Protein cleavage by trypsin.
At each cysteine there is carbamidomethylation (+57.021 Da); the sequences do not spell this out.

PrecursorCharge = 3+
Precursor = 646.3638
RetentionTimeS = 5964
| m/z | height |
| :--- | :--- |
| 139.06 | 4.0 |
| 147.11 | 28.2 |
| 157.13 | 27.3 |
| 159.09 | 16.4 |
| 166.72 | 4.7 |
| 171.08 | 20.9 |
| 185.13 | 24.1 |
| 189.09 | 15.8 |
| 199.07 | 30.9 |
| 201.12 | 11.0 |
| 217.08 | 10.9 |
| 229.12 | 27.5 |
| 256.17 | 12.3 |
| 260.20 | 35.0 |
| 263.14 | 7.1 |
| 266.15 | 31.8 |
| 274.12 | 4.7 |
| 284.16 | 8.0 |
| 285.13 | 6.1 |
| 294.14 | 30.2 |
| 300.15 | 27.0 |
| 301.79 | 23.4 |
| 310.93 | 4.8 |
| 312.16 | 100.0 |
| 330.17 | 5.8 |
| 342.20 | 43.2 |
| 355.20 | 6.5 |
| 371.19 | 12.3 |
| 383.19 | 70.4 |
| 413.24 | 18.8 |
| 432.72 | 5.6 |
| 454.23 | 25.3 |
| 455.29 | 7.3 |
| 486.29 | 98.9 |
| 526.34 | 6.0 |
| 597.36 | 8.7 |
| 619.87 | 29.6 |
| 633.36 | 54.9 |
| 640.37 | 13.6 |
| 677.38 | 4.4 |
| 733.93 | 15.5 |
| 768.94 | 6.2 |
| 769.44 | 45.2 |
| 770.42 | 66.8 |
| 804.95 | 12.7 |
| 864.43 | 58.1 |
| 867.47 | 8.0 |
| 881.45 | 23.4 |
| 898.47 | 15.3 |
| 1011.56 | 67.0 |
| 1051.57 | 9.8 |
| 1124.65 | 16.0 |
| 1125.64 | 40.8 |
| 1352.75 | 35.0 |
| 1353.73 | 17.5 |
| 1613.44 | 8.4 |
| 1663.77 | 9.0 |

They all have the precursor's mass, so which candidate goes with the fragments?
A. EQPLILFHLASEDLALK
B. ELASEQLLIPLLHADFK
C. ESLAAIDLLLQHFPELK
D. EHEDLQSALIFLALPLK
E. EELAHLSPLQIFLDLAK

C
The counts of b and y ions that match are 2 for A, 2 for B, 12 for C, 2 for D and 1 for E.

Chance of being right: 0.99
Labelled peaks:
147.11,y1
157.13,internal-LA-CO
185.13,internal-LA
189.09,a2
199.07,b2-H2O
201.12,internal-SL
217.08,b2
229.12,internal-ID
256.17,internal-LAA
260.20,y2
285.13,internal-HF
300.15,internal-AID
312.16,b3-H2O
330.17,b3
342.20,internal-IDL
371.19,internal-AAID
383.19,b4-H2O
413.24,internal-AIDL
454.23,b5-H2O
455.29,internal-IDLL
486.29,y4
633.36,y5
640.37,parent-H2O+++
768.94,y13++
770.42,y6
881.45,y7-NH3
898.47,y7
1011.56,y8
1124.65,y9
1352.75,y11